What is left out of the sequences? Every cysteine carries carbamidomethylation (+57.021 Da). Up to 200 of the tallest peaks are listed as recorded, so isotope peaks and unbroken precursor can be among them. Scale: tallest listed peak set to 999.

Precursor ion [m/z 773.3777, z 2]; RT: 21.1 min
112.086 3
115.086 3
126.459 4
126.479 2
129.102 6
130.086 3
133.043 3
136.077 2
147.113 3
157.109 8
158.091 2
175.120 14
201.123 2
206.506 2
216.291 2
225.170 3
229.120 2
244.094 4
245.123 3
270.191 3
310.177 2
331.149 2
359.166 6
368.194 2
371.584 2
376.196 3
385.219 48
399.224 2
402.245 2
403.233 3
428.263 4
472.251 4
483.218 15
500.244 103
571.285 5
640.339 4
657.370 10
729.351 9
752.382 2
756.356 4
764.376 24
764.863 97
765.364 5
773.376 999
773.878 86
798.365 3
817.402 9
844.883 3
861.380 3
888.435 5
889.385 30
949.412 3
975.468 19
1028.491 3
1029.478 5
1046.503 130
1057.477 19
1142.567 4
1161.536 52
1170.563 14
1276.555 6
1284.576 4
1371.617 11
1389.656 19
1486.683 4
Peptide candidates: {"RLDDASACPALNSR": "very strong"}
PTMs: only the fixed ones; Chemical formula: C61H104N22O23S; Theoretical neutral mass: 1544.7365 Da; Precursor mass error: +2.8 ppm; Share of listed intensity explained: 96%; Backbone bonds with an ion: 12 of 13; Protein: Uncharacterized protein (SMACR_03617, A0A8S8ZZ68); Observed mass: 1544.741 Da; Order not shown by the fragments: P9-A10
Fragment annotation:
773.376 p++
1046.503 y10
500.244 b4
764.863 p-NH3++
773.878 p++ isotope
1161.536 y11
385.219 b3
889.385 b8
764.376 p-H2O++
1057.477 b10
975.468 y9
1389.656 y13
483.218 b4-NH3
1170.563 b11
175.120 y1
1371.617 b13
657.370 y6
729.351 b7
817.402 y7
157.109 y1-H2O
359.166 y3-NH3
1276.555 y12
765.364 p-NH3++ isotope
888.435 y8
1029.478 y10-NH3
571.285 b5
1142.567 a11
640.339 y6-NH3
1284.576 b12
472.251 y4-NH3
1028.491 y10-H2O
245.123 y2-NH3
270.191 b2
376.196 y3
112.086 imm. R-NH3
133.043 imm. C(cam)
368.194 b3-NH3
229.120 internal LD
158.091 y1-NH3
201.123 internal LD-CO

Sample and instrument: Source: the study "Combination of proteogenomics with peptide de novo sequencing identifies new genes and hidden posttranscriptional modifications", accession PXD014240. The sample comes from Sordaria macrospora. Recorded for this sample: strain: R19027 (wild type); genotype: wild type; genome: PRJNA391581; material: mycelium; time: 7 days; medium: BMM liquid medium; method: trypsin digestion, pH 8. Protease: trypsin.